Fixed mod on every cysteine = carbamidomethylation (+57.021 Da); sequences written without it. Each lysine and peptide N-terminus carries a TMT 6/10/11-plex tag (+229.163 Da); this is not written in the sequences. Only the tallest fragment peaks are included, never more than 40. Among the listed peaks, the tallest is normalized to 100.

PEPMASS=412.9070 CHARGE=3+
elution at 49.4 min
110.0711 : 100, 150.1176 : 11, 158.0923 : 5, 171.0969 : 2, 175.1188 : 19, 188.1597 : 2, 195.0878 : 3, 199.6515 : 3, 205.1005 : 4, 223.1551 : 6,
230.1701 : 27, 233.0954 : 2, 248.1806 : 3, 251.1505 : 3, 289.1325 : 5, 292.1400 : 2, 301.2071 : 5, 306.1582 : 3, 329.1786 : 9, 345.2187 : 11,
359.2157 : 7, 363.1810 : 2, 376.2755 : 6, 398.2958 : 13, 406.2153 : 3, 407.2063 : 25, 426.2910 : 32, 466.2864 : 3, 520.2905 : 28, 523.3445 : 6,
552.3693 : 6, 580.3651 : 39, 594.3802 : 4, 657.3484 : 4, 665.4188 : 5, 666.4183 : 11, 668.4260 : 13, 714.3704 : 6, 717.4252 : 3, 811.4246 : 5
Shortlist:
- PVPGHITMR 99%
Modifications: only the fixed ones
Elemental formula: C52[13C]4H94N15[15N]O13S
Theoretical neutral mass: 1235.7012 Da
Mass error: -1.6 ppm
Intensity explained: 82%
Bonds covered: 7 of 8
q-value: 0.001
Species: Canis lupus
Order taken from the database: P1-V2
Fragment annotation: 175.12 (y1), 306.16 (y2), 407.21 (y3), 520.29 (y4), 657.35 (y5), 329.18 (y5++), 714.37 (y6), 811.42 (y7), 406.22 (y7++), 426.29 (b2), 523.34 (b3), 580.37 (b4), 717.43 (b5), 359.22 (b5++), 466.29 (b7++), 158.09 (y1-NH3), 289.13 (y2-NH3), 398.30 (a2), 552.37 (a4), 195.09 (int. GH), 205.10 (int. TM-CO), 223.16 (int. HI-CO), 233.10 (int. TM), 251.15 (int. HI), 292.14 (int. PGH), 110.07 (H immonium), 230.17 (cleaved tag)

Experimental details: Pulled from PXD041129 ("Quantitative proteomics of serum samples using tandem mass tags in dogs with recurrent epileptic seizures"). Origin (species): Canis lupus. Serum proteomes of dogs were compared across four groups: healthy controls, idiopathic epilepsy with antiepileptic medication, idiopathic epilepsy without medication, and structural epilepsy. Samples were labeled with TMT six-plex and pooled with an internal standard. Serum proteins reduced, alkylated, acetone precipitated, trypsin digested, TMT six-plex labeled, combined with internal standard pool; nanoLC C18 120 min gradient, Q Exactive Plus DDA Top8. Sample details: material: serum. Protease for the digest: trypsin.